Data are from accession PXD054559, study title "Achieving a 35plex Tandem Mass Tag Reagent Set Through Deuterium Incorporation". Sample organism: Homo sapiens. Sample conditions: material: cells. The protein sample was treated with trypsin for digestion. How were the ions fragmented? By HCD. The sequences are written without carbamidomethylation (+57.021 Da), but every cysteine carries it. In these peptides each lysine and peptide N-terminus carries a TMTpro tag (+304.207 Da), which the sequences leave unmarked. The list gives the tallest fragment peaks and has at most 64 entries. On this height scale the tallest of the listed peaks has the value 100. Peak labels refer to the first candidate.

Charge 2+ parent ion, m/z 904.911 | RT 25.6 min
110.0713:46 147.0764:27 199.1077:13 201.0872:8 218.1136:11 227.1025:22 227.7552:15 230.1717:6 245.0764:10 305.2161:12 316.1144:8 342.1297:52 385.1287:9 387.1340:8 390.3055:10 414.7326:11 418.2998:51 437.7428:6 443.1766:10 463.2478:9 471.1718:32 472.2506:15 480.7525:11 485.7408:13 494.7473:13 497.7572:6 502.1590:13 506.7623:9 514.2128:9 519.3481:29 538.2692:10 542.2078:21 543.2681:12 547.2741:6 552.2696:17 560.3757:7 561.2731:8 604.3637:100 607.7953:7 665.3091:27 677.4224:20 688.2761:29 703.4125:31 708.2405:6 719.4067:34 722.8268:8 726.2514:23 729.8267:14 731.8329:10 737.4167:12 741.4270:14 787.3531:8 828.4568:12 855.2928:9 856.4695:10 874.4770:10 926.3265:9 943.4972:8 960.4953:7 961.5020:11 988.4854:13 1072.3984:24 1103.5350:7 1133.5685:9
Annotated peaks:
H immonium: 110.0713
y1: 147.0764
y2-17: 201.0872
y2: 218.1136
intact tag: 305.2161
internal DEA: 316.1144
internal PED: 342.1297
internal HSC: 385.1287
internal CPE: 387.1340
a1: 390.3055
b1: 418.2998
internal PEDE: 471.1718
internal CPED: 502.1590
b2: 519.3481
internal PEDEA: 542.2078
b6-18(2+): 552.2696
b6(2+): 561.2731
b8-18(2+): 665.3091
y6: 688.2761
b3-18: 719.4067
b9-18(2+): 722.8268
b9(2+): 731.8329
b3: 737.4167
b10-18(2+): 787.3531
b4-18: 856.4695
b4: 874.4770
b5-18: 943.4972
b5: 961.5020
y9: 1072.3984
b6-18: 1103.5350
Candidate: LTW(+31.99)HSCPEDEAQ
Match confidence: probable
Next best: none found
Calculated mass: 1807.8008 Da
Backbone bonds with an ion: 9 of 11
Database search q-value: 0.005
Protein match: Chromobox protein homolog 3 (CBX3, Q13185)
Precursor neutral mass: 1807.807 Da
Residues the ladder does not order: P7-D9